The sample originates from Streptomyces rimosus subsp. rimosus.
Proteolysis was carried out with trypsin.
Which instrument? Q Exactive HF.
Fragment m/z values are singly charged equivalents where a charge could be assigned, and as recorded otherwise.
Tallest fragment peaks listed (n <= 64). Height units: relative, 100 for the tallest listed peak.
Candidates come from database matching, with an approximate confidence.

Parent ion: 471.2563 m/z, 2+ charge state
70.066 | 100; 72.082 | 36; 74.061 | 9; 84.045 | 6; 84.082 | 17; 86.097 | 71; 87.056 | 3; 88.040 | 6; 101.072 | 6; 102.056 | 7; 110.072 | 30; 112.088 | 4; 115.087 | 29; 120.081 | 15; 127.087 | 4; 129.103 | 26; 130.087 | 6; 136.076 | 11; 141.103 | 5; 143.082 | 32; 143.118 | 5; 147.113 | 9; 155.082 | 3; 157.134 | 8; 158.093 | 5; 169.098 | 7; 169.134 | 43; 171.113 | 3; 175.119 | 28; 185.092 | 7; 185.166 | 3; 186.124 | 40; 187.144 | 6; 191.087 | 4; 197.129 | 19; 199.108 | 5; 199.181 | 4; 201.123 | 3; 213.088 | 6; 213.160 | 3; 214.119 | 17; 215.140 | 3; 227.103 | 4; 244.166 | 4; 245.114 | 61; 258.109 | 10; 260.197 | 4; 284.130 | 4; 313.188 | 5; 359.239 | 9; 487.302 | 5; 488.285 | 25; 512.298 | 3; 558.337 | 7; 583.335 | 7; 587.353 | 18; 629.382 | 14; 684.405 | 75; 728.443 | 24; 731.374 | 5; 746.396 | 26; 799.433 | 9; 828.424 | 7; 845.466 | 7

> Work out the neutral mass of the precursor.
Applying (m/z − 1.00728) × 2 yields 940.498 Da.

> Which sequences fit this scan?
AADPVEAIR
Probability correct: 99%

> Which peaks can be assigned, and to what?
70.066 -> P immonium, 72.082 -> V immonium, 84.045 -> E-H2O immonium, 86.097 -> L/I immonium, 88.040 -> D immonium, 102.056 -> E immonium, 112.088 -> R-NH3 immonium, 115.087 -> a2, 143.082 -> b2, 158.093 -> y1-NH3, 169.134 -> internal PV-CO, 175.119 -> y1, 185.092 -> internal DP-CO, 197.129 -> internal PV, 213.088 -> internal DP, 258.109 -> b3, 359.239 -> y3, 488.285 -> y4, 587.353 -> y5, 684.405 -> y6, 799.433 -> y7

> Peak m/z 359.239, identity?
You are looking at y3 at m/z 359.239, which corresponds to the last 3 residues (AIR), charge 1+.